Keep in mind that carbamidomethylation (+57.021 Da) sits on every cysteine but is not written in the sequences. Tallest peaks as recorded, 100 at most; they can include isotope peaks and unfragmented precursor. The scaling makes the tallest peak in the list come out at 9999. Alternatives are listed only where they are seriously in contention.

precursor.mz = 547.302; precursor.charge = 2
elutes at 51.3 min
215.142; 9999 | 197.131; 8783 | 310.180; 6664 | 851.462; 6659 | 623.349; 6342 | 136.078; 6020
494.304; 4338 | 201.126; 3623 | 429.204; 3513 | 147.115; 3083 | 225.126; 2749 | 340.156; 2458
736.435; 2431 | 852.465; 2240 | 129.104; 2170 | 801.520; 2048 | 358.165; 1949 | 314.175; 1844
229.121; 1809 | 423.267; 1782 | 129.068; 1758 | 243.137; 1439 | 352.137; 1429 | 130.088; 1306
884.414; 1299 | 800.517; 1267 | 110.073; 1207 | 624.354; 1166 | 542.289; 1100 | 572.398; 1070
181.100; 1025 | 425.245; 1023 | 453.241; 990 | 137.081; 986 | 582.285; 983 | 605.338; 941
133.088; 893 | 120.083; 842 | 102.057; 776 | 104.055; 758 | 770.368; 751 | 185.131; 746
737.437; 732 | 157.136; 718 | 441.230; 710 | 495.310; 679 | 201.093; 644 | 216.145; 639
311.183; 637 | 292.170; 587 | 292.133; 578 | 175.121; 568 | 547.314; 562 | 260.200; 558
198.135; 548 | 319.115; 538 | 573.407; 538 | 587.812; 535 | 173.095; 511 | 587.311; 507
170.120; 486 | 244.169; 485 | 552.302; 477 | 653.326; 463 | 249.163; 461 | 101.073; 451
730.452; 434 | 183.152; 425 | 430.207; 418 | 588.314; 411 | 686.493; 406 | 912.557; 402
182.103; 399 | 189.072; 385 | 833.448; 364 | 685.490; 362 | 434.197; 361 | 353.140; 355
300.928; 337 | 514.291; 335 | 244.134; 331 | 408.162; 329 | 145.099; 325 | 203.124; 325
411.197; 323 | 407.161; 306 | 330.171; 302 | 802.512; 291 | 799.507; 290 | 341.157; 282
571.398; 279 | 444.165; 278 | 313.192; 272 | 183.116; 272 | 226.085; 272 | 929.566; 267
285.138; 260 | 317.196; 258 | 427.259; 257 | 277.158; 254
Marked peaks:
mz,ion
215.142,a(2)
310.180,y(2)
851.462,y(7)
623.349,y(5)
136.078,immonium Y
494.304,y(4)
201.126,ID-CO internal
429.204,DLEA internal
147.115,y(1)
225.126,b(2)-H2O
340.156,b(3)-H2O
736.435,y(6)
852.465,y(7) iso1
129.104,y(1)-H2O
358.165,b(3)
314.175,LEA internal
229.121,ID internal
423.267,y(3)
243.137,b(2)
130.088,y(1)-NH3
624.354,y(5) iso1
453.241,b(4)-H2O
137.081,immonium Y iso1
582.285,b(5)-H2O
605.338,y(5)-H2O
102.057,a(1)
185.131,AI internal
737.437,y(6) iso1
157.136,AI-CO internal
495.310,y(4) iso1
216.145,a(2) iso1
311.183,y(2) iso1
292.170,y(2)-H2O
653.326,b(6)-H2O
249.163,IY-CO internal
430.207,DLEA internal iso1
833.448,y(7)-H2O
330.171,a(3)
341.157,b(3)-H2O iso1
427.259,LEAI internal
277.158,IY internal
ID: EIDLEAIYK (high, 99%)
Modified residues: none; Molecular formula: C50H80N10O17; Share of listed intensity explained: 66%; Bond coverage: 7 of 8

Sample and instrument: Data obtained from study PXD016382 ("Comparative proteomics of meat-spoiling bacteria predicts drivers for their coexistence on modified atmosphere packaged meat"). Sample details: material: bacterial cells; medium: meat simulation medium; time: exponential growth phase. Proteins were digested with trypsin. These are HCD spectra acquired on Q Exactive HF-X.